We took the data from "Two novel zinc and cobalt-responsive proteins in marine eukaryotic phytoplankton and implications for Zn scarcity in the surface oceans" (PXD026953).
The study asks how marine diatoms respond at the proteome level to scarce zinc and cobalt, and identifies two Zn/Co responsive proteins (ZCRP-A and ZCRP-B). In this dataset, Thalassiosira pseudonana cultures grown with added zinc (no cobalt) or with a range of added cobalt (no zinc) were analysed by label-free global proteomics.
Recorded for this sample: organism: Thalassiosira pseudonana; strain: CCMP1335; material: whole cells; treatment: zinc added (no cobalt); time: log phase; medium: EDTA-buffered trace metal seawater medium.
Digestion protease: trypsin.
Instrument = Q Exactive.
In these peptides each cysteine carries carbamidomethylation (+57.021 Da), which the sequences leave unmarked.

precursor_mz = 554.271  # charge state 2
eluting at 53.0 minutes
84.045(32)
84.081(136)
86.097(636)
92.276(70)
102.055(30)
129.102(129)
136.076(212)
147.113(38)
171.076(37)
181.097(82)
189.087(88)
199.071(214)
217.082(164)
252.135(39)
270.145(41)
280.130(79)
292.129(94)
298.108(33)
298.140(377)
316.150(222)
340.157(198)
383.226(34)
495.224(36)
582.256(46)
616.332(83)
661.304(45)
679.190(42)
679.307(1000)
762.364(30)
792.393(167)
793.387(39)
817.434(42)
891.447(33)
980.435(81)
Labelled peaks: 147.113 = y1 +K; 495.224 = y4 +SCT; 582.256 = y5 +S; 679.307 = y6 +P; 340.157 = y6^2+; 792.393 = y7 +L; 217.082 = b2 +ES; 316.150 = b3 +V; 129.102 = y1-18; 661.304 = y6-18; 199.071 = b2-18; 298.140 = b3-18; 102.055 = a1; 189.087 = a2; 84.045 = Imm-E-18; 84.081 = Imm-K-17; 86.097 = Imm-L/I
Match: ESVLPSSCTK
Chance of being right: 99%
Modifications: only the fixed ones
Intensity explained: 77%
Observed mass: 1106.527 Da